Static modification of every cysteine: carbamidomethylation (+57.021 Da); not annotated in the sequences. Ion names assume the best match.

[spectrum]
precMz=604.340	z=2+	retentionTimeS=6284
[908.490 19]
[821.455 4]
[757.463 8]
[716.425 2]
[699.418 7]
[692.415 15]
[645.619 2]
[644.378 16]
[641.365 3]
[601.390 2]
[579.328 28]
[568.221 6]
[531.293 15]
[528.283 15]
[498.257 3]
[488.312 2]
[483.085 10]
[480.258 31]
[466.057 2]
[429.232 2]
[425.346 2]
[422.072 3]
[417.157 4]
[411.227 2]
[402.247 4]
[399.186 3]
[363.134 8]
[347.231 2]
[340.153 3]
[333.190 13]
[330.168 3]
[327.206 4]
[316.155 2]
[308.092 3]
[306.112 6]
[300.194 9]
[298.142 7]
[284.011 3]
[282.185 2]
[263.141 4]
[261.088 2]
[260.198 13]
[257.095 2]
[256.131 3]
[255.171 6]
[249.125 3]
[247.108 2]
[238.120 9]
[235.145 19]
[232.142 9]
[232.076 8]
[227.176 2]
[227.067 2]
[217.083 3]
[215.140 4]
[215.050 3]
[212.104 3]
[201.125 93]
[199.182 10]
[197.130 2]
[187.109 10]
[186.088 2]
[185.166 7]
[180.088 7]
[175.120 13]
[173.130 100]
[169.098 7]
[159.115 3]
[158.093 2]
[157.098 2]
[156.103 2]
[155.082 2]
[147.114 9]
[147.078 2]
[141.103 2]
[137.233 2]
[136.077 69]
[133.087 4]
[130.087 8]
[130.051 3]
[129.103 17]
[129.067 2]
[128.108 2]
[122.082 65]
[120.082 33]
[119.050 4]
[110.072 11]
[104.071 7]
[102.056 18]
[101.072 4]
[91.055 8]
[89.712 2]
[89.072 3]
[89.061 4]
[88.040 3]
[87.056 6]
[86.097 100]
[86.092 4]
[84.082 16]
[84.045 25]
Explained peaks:
175.12	y1 +R
232.14	y2 +G
333.19	y3 +T
480.26	y4 +F
579.33	y5 +V
692.42	y6 +L
821.46	y7 +E
908.49	y8 +S
201.13	b2 +SL
300.19	b3 +V
158.09	y1-NH3
282.19	b3-H2O
498.26	b5-H2O
173.13	a2
159.12	internal-VS-CO
169.10	internal-VS-H2O
187.11	internal-VS
217.08	internal-SE
249.13	internal-FT
298.14	internal-VSE-H2O
316.16	internal-VSE
330.17	internal-SEL
84.05	E-H2O immonium
86.10	L/I immonium
102.06	E immonium
120.08	F immonium
Proposed sequence: SLVSELVFTGR
P(correct): 99%
Calculated mass: 1206.6608 Da | Backbone bonds with an ion: 9 of 10 | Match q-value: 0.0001 | Observed mass: 1206.665 Da | Order not fixed by the main ion series: S1-L2

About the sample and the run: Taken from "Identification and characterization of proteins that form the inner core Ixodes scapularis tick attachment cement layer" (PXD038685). The study covers Ixodes scapularis and Oryctolagus cuniculus. Experimental condition: extract: urea protein extract, trypsin digest. Enzymatic digestion was performed using trypsin. Instrument for these spectra: Q Exactive HF.